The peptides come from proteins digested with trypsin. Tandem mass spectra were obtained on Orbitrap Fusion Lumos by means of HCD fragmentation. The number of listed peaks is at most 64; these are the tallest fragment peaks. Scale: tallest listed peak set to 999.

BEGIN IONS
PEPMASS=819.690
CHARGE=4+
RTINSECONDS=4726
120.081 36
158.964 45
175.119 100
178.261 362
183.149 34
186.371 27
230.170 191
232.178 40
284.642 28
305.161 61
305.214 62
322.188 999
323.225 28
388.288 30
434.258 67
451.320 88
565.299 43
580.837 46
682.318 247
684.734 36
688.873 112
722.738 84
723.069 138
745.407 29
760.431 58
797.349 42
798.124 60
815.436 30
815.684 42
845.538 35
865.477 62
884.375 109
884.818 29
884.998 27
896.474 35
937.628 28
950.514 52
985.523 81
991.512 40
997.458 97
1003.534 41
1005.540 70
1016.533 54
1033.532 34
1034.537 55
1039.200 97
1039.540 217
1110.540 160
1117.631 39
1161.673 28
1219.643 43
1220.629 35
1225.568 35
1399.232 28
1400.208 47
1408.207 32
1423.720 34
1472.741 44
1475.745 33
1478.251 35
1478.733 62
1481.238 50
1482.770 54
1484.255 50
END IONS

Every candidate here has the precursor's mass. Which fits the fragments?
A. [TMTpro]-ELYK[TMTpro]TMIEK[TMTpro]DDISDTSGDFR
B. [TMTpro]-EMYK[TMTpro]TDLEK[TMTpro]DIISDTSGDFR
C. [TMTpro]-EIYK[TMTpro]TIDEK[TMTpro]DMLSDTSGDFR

Candidate B: [TMTpro]-EMYK[TMTpro]TDLEK[TMTpro]DIISDTSGDFR. How many b and y ions does each candidate match? 12 for A, 20 for B and 12 for C.

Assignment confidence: very strong, 99%
Explained peaks:
* 322.19 = y2
* 682.32 = y6
* 1110.54 = y10
* 723.07 = b10^3 M+1
* 688.87 = b6^2
* 884.38 = y8
* 175.12 = y1
* 997.46 = y9
* 722.74 = b10^3
* 985.52 = b18^3
* 434.26 = b1
* 865.48 = b14^3
* 305.21 = cleaved tag
* 305.16 = y2-NH3
* 798.12 = b12^3
* 760.43 = b11^3
* 1034.54 = b19^3
* 950.51 = y14^2
* 580.84 = b4^2
* 565.30 = b2
* 815.68 = p-NH3^4 M+1
* 797.35 = y7
* 120.08 = Imm-F
* 1225.57 = y11
* 815.44 = p-NH3^4
* 745.41 = b7^2